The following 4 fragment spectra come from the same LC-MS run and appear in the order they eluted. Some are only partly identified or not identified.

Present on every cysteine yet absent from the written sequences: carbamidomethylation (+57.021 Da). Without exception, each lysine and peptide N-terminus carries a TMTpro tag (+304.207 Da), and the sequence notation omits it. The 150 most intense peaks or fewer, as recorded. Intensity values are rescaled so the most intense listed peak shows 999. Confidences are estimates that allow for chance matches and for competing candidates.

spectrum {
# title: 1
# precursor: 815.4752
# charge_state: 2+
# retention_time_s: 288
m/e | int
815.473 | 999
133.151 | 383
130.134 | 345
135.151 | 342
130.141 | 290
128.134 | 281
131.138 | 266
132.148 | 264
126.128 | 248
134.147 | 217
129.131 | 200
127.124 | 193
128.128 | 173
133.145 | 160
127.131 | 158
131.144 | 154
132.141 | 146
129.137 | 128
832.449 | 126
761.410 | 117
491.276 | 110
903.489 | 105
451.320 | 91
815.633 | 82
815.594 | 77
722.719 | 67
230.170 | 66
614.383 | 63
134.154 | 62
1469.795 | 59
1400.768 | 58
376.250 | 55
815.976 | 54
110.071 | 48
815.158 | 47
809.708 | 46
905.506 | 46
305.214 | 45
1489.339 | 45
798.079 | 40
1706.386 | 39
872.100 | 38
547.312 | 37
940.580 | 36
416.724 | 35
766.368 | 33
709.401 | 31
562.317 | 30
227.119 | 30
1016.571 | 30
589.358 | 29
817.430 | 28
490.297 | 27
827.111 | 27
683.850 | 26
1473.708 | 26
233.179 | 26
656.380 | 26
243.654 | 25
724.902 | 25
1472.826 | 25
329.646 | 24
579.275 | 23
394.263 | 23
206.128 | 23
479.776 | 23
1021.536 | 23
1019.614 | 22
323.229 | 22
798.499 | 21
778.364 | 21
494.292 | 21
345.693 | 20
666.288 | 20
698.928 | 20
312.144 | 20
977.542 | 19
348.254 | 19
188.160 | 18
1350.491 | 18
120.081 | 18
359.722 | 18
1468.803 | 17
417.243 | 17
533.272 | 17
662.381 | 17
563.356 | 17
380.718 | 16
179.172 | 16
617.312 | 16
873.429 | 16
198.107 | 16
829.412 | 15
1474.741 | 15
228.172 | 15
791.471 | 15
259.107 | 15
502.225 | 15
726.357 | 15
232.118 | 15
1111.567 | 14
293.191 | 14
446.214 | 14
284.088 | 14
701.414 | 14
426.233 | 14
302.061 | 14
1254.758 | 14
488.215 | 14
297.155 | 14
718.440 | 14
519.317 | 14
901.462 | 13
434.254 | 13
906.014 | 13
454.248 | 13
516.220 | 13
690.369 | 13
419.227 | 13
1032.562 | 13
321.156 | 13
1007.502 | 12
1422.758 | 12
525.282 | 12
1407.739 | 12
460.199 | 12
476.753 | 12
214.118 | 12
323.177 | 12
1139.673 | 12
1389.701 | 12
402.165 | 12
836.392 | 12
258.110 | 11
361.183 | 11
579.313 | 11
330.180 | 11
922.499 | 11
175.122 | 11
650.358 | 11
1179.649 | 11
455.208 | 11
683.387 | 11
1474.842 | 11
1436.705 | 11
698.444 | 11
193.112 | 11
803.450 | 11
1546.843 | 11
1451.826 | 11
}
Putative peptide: AN(deam)AQAAALYK
Reliability: very strong, 99%
Molecular formula: C61[13C]14H122N14[15N]4O21
Monoisotopic mass: 1628.9383 Da
Intensity explained: 71%
Neutral mass: 1628.936 Da
What each peak is:
m/z 126.128: reporter
m/z 127.124: reporter
m/z 127.131: reporter
m/z 128.128: reporter
m/z 128.134: reporter
m/z 129.131: reporter
m/z 129.137: reporter
m/z 130.134: reporter
m/z 130.141: reporter
m/z 131.138: reporter
m/z 131.144: reporter
m/z 132.141: reporter
m/z 132.148: reporter
m/z 133.145: reporter
m/z 133.151: reporter
m/z 134.147: reporter
m/z 134.154: reporter
m/z 135.151: reporter
m/z 214.118: internal AAA
m/z 305.214: intact tag
m/z 348.254: a(1)
m/z 376.250: b(1)
m/z 419.227: internal AALY
m/z 451.320: y(1)
m/z 491.276: b(2)
m/z 562.317: b(3)
m/z 614.383: y(2)
m/z 662.381: a(4)
m/z 690.369: b(4)
m/z 761.410: b(5)
m/z 798.499: y(4)
m/z 815.473: prec²⁺
m/z 815.976: prec²⁺ 13C
m/z 832.449: b(6)
m/z 903.489: b(7)
m/z 940.580: y(6)
m/z 1016.571: b(8)
m/z 1139.673: y(8)
m/z 1179.649: b(9)

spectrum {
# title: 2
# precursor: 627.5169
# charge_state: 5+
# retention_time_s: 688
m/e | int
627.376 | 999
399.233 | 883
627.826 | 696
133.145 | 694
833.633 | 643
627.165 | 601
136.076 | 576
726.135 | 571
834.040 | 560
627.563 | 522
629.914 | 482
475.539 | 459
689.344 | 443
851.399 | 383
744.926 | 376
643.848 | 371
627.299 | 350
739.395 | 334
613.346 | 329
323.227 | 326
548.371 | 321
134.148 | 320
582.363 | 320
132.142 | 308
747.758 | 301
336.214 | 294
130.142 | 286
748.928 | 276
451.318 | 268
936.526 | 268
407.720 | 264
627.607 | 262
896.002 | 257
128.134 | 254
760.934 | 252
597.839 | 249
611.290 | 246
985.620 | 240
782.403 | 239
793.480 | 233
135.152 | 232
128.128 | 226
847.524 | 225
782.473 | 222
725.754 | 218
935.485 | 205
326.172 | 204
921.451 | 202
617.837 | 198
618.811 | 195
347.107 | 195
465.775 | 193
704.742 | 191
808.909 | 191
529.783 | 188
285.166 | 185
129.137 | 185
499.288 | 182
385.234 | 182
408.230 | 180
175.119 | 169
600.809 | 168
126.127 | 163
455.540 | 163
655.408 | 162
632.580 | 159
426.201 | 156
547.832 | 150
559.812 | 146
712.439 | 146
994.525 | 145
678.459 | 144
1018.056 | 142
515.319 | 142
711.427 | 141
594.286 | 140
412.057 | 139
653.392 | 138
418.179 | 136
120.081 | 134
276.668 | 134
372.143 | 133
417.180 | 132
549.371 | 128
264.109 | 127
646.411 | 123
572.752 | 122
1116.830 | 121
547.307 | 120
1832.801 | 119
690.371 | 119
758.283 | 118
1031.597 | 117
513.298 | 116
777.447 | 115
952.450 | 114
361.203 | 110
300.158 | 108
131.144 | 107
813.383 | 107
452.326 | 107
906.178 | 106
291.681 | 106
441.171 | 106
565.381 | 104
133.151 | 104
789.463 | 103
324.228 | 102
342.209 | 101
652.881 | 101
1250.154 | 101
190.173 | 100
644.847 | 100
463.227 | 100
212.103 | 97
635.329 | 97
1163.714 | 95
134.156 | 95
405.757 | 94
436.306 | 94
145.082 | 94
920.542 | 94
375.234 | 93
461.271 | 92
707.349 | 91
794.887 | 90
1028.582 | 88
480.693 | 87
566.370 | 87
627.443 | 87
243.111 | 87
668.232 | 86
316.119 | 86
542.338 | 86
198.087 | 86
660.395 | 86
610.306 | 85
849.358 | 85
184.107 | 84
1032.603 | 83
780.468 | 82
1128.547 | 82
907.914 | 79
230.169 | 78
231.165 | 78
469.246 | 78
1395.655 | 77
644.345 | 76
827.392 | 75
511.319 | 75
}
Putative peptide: GSIHDFPGFDPNQDAEALYTAMK as its M+1 isotope
Reliability: weak, 55%
Competing matches: none of these - weak, 45%
Neutral mass: 3132.548 Da (M+1 peak)
What each peak is:
m/z 120.081: immonium F
m/z 126.127: reporter
m/z 128.128: reporter
m/z 128.134: reporter
m/z 129.137: reporter
m/z 130.142: reporter
m/z 131.144: reporter
m/z 132.142: reporter
m/z 133.145: reporter
m/z 133.151: reporter
m/z 134.148: reporter
m/z 134.156: reporter
m/z 135.152: reporter
m/z 136.076: immonium Y
m/z 291.681: y(2)²⁺
m/z 407.720: b(5)²⁺
m/z 451.318: y(1)
m/z 452.326: y(1) 13C
m/z 529.783: b(7)²⁺
m/z 582.363: y(2)
m/z 653.392: y(3)
m/z 689.344: b(10)²⁺
m/z 794.887: b(12)²⁺
m/z 907.914: b(14)-NH3²⁺

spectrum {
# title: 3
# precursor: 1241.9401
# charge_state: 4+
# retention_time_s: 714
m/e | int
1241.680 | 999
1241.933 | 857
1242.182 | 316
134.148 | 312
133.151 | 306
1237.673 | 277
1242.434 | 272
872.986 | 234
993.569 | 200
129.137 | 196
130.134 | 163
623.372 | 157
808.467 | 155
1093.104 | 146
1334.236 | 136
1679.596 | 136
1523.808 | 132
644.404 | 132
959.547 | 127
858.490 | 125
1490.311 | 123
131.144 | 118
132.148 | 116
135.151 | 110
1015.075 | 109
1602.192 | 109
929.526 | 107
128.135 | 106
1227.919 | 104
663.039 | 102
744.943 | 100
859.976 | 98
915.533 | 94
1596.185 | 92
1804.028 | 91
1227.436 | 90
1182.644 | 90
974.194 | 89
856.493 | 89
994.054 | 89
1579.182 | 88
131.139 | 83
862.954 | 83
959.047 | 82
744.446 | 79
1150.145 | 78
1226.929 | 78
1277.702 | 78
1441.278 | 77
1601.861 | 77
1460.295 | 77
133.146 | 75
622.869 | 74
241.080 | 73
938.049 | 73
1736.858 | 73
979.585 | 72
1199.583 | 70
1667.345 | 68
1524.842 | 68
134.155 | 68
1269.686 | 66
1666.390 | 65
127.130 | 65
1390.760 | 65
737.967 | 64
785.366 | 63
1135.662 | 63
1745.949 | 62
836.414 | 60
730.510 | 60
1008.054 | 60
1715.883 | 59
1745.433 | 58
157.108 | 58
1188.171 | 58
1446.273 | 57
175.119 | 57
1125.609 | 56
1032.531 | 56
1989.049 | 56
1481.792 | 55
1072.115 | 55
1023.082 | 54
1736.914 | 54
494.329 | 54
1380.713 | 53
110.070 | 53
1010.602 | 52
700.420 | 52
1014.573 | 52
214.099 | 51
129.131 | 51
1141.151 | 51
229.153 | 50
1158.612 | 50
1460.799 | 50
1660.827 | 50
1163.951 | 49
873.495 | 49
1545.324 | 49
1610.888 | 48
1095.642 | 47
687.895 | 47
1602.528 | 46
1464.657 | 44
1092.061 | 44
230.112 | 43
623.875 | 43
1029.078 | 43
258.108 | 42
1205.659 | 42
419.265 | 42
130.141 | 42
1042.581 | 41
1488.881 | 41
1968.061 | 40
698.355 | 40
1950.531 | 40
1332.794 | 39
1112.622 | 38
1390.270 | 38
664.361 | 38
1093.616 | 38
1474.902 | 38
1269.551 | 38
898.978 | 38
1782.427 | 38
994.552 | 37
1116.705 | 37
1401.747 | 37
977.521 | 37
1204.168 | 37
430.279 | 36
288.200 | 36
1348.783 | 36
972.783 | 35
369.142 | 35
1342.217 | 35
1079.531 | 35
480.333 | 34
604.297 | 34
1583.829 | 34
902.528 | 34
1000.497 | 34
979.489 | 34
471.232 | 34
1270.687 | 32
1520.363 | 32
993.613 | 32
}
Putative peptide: KLHEEEIQELQAQIQEQHVQIDVDVSKPDLTAALR as its M+1 isotope
Reliability: very strong, 99%
Molecular formula: C199[13C]21H363N53[15N]6O69
Monoisotopic mass: 4962.7236 Da
Intensity explained: 58%
Neutral mass: 4963.731 Da (M+1 peak)
What each peak is:
m/z 110.070: immonium H
m/z 127.130: reporter
m/z 128.135: reporter
m/z 129.131: reporter
m/z 129.137: reporter
m/z 130.134: reporter
m/z 130.141: reporter
m/z 131.139: reporter
m/z 131.144: reporter
m/z 132.148: reporter
m/z 133.146: reporter
m/z 133.151: reporter
m/z 134.148: reporter
m/z 134.155: reporter
m/z 135.151: reporter
m/z 157.108: y(1)-H2O
m/z 175.119: y(1)
m/z 288.200: y(2)
m/z 430.279: y(4)
m/z 494.329: b(3)²⁺
m/z 623.372: b(5)²⁺
m/z 623.875: b(5)²⁺ 13C
m/z 644.404: y(6)
m/z 687.895: b(6)²⁺
m/z 744.446: b(7)²⁺
m/z 744.943: b(7)²⁺ 13C
m/z 808.467: b(8)²⁺
m/z 856.493: y(8)
m/z 872.986: b(9)²⁺
m/z 873.495: b(9)²⁺ 13C
m/z 929.526: b(10)²⁺
m/z 959.047: y(15)²⁺
m/z 959.547: y(15)²⁺ 13C
m/z 993.569: b(11)²⁺
m/z 1014.573: y(16)-NH3²⁺
m/z 1015.075: y(16)-NH3²⁺ 13C
m/z 1023.082: y(16)²⁺
m/z 1029.078: b(12)²⁺
m/z 1093.104: b(13)²⁺
m/z 1116.705: b(4)
m/z 1125.609: b(23)³⁺
m/z 1141.151: y(18)²⁺
m/z 1163.951: b(24)³⁺
m/z 1241.680: prec⁴⁺
m/z 1241.933: prec⁴⁺ 13C
m/z 1242.182: prec⁴⁺ 13C2
m/z 1242.434: prec⁴⁺ 13C3
m/z 1269.686: y(20)²⁺
m/z 1342.217: b(17)²⁺
m/z 1390.270: y(22)²⁺
m/z 1390.760: y(22)²⁺ 13C
m/z 1401.747: b(18)-H2O²⁺
m/z 1460.295: b(19)²⁺
m/z 1460.799: b(19)²⁺ 13C
m/z 1474.902: y(11)
m/z 1545.324: y(25)-NH3²⁺
m/z 1601.861: y(26)-NH3²⁺
m/z 1666.390: y(27)-NH3²⁺
m/z 1736.914: b(24)-NH3²⁺
m/z 1745.433: b(24)²⁺
m/z 1745.949: b(24)²⁺ 13C
m/z 1804.028: y(14)
m/z 1989.049: y(32)²⁺

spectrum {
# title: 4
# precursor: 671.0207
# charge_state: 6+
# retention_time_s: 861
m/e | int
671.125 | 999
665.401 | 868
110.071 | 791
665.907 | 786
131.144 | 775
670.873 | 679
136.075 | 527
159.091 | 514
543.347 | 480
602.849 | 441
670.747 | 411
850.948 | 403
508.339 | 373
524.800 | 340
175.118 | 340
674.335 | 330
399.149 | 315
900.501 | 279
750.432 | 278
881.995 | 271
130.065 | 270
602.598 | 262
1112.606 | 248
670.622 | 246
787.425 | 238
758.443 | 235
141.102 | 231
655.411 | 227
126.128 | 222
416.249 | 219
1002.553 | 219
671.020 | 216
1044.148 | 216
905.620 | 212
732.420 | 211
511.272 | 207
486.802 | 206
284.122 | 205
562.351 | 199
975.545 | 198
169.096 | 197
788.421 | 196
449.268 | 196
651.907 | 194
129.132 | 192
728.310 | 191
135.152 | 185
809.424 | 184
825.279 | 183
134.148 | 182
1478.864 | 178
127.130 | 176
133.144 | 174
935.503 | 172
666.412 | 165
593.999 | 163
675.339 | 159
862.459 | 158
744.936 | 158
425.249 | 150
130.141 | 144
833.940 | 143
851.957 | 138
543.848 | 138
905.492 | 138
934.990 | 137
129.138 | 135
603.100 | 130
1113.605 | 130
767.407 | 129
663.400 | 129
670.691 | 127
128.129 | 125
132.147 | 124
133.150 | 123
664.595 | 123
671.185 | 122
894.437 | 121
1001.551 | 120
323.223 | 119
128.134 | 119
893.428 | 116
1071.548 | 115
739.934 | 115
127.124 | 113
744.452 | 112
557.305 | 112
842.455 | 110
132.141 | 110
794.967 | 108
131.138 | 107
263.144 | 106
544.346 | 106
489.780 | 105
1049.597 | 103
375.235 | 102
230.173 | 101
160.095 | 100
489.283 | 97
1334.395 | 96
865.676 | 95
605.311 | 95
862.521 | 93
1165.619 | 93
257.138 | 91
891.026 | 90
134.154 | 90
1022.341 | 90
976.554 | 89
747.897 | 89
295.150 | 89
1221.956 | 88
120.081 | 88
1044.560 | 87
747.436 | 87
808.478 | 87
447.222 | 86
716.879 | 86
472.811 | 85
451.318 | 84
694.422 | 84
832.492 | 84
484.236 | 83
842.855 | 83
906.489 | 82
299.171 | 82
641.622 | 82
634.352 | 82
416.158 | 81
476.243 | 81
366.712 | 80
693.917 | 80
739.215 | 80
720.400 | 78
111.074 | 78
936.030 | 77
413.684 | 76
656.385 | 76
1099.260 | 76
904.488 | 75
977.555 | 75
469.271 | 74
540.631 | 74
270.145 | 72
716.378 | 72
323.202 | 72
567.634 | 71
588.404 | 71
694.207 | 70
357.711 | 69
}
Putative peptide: GSITSVQAIYVPADDLTDPAPATTFAHLDATTVLSR as its M+2 isotope
Reliability: strong, 90%
Molecular formula: C172[13C]7H285N43[15N]2O59
Monoisotopic mass: 4018.0860 Da
Intensity explained: 32%
Neutral mass: 4020.081 Da (M+2 peak)
What each peak is:
m/z 110.071: immonium H
m/z 111.074: immonium H 13C
m/z 120.081: immonium F
m/z 126.128: reporter
m/z 127.124: reporter
m/z 127.130: reporter
m/z 128.129: reporter
m/z 128.134: reporter
m/z 129.132: reporter
m/z 129.138: reporter
m/z 130.141: reporter
m/z 131.138: reporter
m/z 131.144: reporter
m/z 132.141: reporter
m/z 132.147: reporter
m/z 133.144: reporter
m/z 133.150: reporter
m/z 134.148: reporter
m/z 134.154: reporter
m/z 135.152: reporter
m/z 136.075: immonium Y
m/z 175.118: y(1)
m/z 270.145: internal PAT
m/z 284.122: internal PAD
m/z 299.171: internal VQA
m/z 375.235: y(3)
m/z 399.149: internal PADD
m/z 449.268: b(2)
m/z 562.351: b(3)
m/z 567.634: y(16)³⁺
m/z 663.400: b(4)
m/z 670.691: prec⁶⁺
m/z 716.378: y(13)²⁺
m/z 716.879: y(13)²⁺ 13C
m/z 732.420: b(5)-H2O
m/z 747.436: y(7)
m/z 750.432: b(5)
m/z 850.948: y(16)²⁺
m/z 862.459: y(8)
m/z 934.990: y(18)²⁺
m/z 975.545: y(9)
m/z 976.554: y(9) 13C
m/z 977.555: y(9) 13C2
m/z 1112.606: y(10)
m/z 1113.605: y(10) 13C
m/z 1165.619: y(11)-H2O

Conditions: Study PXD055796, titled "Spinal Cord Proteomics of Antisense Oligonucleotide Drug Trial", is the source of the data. The sample was taken from Homo sapiens. Urea lysis, LysC/trypsin digestion, HLB desalting, TMT labelling with a pooled internal standard per batch, high-pH reversed-phase offline fractionation, nano C18 180-min gradient, data-dependent HCD MS/MS on Orbitrap Astral. Experimental condition: run type: fraction series; material: spinal cord tissue; extract: high-pH reversed-phase peptide fraction; fraction: 86. Digestion: trypsin. Instrument: Orbitrap Astral; fragmentation: HCD.